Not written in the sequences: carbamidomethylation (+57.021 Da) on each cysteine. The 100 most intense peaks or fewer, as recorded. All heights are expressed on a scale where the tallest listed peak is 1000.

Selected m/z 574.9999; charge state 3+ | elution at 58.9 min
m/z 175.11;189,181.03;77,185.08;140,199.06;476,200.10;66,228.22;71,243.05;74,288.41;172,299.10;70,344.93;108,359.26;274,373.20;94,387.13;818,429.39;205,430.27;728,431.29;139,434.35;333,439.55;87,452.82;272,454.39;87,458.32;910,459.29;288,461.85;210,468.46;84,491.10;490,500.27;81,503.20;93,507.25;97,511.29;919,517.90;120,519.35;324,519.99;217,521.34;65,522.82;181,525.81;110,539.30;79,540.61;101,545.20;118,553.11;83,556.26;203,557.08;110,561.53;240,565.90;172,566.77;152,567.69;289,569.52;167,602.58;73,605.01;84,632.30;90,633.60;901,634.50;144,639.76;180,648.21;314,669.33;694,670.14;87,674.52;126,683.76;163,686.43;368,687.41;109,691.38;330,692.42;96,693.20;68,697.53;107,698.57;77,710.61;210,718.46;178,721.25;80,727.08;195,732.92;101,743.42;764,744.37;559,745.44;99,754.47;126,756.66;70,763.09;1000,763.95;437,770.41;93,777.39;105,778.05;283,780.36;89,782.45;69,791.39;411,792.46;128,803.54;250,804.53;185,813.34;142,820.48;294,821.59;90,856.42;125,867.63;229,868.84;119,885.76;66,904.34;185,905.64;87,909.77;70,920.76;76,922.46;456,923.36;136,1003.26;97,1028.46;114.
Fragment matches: y1 (175.11), a2 (228.22), y3 (387.13), b9(2+) (434.35), y4 (458.32), y4 iso1 (459.29), b10(2+) (491.10), b11(2+) (519.35), b13(2+) (633.60), y6 (686.43), y6 iso1 (687.41), b7 (697.53), y7 (743.42), b8 (754.47), y8 (856.42), b9 (867.63)
Possible identities:
#1 RVLGTGLGLLGIDAPDR 0.99
Modified residues: none
Elemental formula: C75H131N23O23
Theoretical neutral mass: 1721.9788 Da
Intensity explained: 28%
From protein: Arginine--tRNA ligase (argS, A0A9X5LTM4)
Taxon: Cutibacterium granulosum
Order taken from the database: R1-L7, I12-D13, P15-D16

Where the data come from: The sample analysed here came from Cutibacterium granulosum DSM 20700. enzyme=trypsin. MS/MS on Orbitrap Fusion Lumos, fragmentation by CID. Fragments were measured at unit resolution, so match them within 0.5 m/z.